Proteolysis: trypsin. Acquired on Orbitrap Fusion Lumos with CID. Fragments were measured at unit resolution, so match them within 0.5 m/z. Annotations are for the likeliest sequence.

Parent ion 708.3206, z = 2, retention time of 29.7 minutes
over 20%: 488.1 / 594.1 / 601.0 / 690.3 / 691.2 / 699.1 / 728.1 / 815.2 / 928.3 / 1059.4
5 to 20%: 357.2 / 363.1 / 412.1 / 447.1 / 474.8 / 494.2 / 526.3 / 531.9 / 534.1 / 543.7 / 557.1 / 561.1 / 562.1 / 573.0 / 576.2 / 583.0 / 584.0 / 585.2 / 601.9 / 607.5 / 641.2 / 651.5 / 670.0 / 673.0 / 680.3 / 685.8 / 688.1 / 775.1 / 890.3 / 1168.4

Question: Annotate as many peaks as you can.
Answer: 363.1 -> y3 +DTK | 526.3 -> y4 +Y | 641.2 -> y5 +D | 728.1 -> y6 +S | 815.2 -> y7 +S | 928.3 -> y8 +L | 1059.4 -> y9 +M | 594.1 -> y10++ +Q | 357.2 -> b3 +IDQ | 488.1 -> b4 +M | 601.0 -> b5 +L | 688.1 -> b6 +S | 775.1 -> b7 +S | 890.3 -> b8 +D | 1168.4 -> b10 +YD | 584.0 -> b5-NH3 | 699.1 -> precursor-H2O++ | 601.9 -> b5 isotope

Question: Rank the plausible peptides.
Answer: IDQMLSSDYDTK
Probability: 99%

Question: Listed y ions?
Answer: y3, y4, y5, y6, y7, y8, y9 and y10.